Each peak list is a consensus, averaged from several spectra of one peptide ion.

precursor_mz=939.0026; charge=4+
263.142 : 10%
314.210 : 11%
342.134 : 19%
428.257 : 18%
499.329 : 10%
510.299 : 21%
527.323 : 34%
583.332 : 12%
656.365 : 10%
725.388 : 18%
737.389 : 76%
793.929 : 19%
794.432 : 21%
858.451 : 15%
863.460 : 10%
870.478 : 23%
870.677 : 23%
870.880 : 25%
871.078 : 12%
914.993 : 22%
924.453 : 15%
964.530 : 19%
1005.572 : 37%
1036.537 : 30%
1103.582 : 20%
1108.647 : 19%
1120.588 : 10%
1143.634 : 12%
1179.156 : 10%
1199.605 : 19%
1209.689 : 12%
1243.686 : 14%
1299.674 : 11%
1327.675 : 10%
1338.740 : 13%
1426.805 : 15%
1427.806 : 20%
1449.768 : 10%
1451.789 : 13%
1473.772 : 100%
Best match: SLLN[+0.9840]VPAGKDLPEDIYVVIEIPANADPIKYEIDK
ID confidence: fairly high
Mods: deamidation on N4
Elemental formula: C172H274N38O55
Calculated mass: 3751.9812 Da
Bond coverage: 8 of 33
Protein match: Inorganic pyrophosphatase (ppa, P0A7A9)
Location: 2-35
Protein's organism: Escherichia coli
Interpreted peaks: {"y13": 1473.772, "y13++": 737.389, "y8": 1005.572, "y16++": 914.993, "b5-H2O": 510.299, "y14++ isotope": 794.432, "y9-NH3": 1103.582, "y17++": 964.530, "y14++": 793.929, "int(PED)": 342.134, "y15++": 858.451, "y20-NH3++": 1143.634, "b3": 314.210, "int(YV)": 263.142, "y9": 1120.588}

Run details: The sample was prepared from Escherichia coli. Fragmentation mode: HCD.